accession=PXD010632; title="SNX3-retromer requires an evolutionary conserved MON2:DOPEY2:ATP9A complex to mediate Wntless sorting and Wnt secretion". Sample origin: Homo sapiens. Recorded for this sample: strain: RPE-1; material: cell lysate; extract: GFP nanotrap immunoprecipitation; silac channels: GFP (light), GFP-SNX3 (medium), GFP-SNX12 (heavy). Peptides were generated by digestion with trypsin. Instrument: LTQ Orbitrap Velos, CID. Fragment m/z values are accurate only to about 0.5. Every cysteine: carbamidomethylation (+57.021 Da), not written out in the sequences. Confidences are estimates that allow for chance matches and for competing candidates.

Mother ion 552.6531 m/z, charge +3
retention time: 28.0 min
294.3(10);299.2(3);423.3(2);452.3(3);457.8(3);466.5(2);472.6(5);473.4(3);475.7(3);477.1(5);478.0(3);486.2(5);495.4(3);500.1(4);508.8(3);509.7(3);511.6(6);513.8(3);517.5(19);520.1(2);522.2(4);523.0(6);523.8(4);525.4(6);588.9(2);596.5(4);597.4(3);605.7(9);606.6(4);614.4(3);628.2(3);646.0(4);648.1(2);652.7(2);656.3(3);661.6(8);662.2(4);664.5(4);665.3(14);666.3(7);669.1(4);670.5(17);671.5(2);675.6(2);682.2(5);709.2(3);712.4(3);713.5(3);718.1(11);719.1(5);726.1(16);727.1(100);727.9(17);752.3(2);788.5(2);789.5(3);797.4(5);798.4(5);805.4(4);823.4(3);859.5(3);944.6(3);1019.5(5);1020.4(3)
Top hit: AK[Label:2H(4)]LEEHFK[Label:2H(4)]NQELR[Label:13C(6)]
Match confidence: 0.99
Lower-ranked matches: n/a
Mods: a SILAC label on K2, a SILAC label on K8 and a heavy SILAC label on R13; Precursor error: +2.2 ppm; Explained intensity: 45%; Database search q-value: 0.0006; Species: Homo sapiens; Observed mass: 1654.937 Da
Fragment matches: 294.3 -> y2, 423.3 -> y3, 605.7 -> y9^2, 665.3 -> y5, 666.3 -> y5 iso1, 670.5 -> y10^2, 712.4 -> b6, 718.1 -> y11-18^2, 727.1 -> y11^2, 797.4 -> y6, 859.5 -> b7, 944.6 -> y7